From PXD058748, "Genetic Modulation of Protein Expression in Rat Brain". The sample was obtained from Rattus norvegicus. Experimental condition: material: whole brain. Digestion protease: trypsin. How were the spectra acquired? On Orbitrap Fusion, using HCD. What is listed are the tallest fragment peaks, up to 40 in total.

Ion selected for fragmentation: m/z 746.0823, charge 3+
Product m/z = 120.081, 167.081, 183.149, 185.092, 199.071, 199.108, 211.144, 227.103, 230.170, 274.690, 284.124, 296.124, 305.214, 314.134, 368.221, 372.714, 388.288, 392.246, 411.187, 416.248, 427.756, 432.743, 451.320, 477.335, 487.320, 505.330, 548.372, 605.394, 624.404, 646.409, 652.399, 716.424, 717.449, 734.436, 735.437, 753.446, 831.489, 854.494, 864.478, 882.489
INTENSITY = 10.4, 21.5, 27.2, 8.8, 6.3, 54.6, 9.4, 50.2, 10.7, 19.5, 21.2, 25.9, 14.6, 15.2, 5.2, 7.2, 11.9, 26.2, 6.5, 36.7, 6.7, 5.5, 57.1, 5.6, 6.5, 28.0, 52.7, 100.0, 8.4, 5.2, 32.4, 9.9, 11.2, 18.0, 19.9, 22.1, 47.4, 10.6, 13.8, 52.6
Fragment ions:
  451.320 y1
  548.372 y2
  274.690 y2++
  605.394 y3
  734.436 y4
  831.489 y5
  416.248 y5++
  392.246 b1
  505.330 b2
  652.399 b3
  753.446 b4
  882.489 b5
  716.424 y4-H2O
  487.320 b2-H2O
  735.437 b4-H2O
  864.478 b5-H2O
  477.335 a2
  624.404 a3
  854.494 a5
  167.081 int PS-H2O
  183.149 int PL-CO
  185.092 int PS
  199.108 int EP-CO
  211.144 int PL
  227.103 int EP
  284.124 int PEG
  296.124 int EPS-H2O
  314.134 int EPS
  411.187 int PSEP
  120.081 imm F
  305.214 whole tag
Best match: [TMTpro]-SLFTEPSEPLPEGPK[TMTpro]
Probability: 99%
PTMs: a TMTpro tag on the N-terminus and a TMTpro tag on K15
Molecular formula: C90[13C]14H164N18[15N]4O31
Calculated monoisotopic mass: 2235.2284 Da
Share of listed intensity explained: 92%
Backbone bonds with an ion: 10 of 14
Order not shown by the fragments: P6-L10